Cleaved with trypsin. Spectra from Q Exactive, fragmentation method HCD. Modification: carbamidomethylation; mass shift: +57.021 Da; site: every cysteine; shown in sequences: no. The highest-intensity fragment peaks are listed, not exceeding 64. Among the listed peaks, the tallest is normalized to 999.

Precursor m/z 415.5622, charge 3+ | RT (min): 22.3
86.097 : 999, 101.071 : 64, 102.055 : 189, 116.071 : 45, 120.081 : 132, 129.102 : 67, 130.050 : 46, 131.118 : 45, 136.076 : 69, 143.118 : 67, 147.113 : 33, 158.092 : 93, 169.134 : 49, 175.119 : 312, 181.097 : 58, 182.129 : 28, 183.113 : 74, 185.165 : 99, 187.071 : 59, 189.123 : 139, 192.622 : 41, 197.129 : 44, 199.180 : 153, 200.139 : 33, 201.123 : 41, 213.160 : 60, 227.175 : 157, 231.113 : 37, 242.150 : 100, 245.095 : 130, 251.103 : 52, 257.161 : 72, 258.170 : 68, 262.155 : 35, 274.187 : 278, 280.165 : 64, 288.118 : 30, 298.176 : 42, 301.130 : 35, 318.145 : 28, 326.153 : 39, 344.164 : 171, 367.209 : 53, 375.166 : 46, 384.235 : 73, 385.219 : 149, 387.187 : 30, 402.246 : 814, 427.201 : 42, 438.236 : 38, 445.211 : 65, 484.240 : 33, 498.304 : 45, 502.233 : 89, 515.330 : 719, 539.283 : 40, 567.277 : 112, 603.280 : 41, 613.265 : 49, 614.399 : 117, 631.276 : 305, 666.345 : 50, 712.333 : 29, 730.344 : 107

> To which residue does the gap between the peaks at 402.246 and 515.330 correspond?
Observed 113.084, residue mass 113.084, matched to leucine or isoleucine (L/I).

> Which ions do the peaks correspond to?
175.119 y1 +R, 274.187 y2 +V, 402.246 y3 +Q, 515.330 y4 +L, 258.170 y4^2, 614.399 y5 +V, 245.095 b2 +M[Oxidation]P, 344.164 b3 +V, 445.211 b4 +T, 502.233 b5 +G, 631.276 b6 +E, 730.344 b7 +V, 158.092 y1-17, 257.161 y2-17, 384.235 y3-18, 385.219 y3-17, 498.304 y4-17, 181.097 b2-64, 280.165 b3-64, 326.153 b3-18, 427.201 b4-18, 438.236 b5-64, 567.277 b6-64, 613.265 b6-18, 666.345 b7-64, 712.333 b7-18, 603.280 a6, 169.134 int PV-28, 183.113 int VT-18, 185.165 int VL-28, 187.071 int GE, 197.129 int PV, 201.123 int VT, 213.160 int VL, 242.150 int LQ, 288.118 int TGE, 298.176 int PVT, 387.187 int VTGE, 484.240 int PVTGE, 86.097 Imm-L/I, 101.071 Imm-Q, 102.055 Imm-E

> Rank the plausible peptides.
M[Oxidation]PVTGEVLQVR
Confidence in the match: very high, 99%

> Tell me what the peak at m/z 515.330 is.
Peak m/z 515.330 -> y4: the last 4 residues (LQVR), charge 1+.

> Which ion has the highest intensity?
Peak at m/z 86.097, assigned Imm-L/I: the immonium ion of leucine or isoleucine.

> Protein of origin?
L-threonine 3-dehydrogenase Tdh (tdh, L7VMY8, Thermoclostridium stercorarium), residues 326 to 336; number of other genes with the same peptide: 1.

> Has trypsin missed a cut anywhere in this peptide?
Missed sites: 0.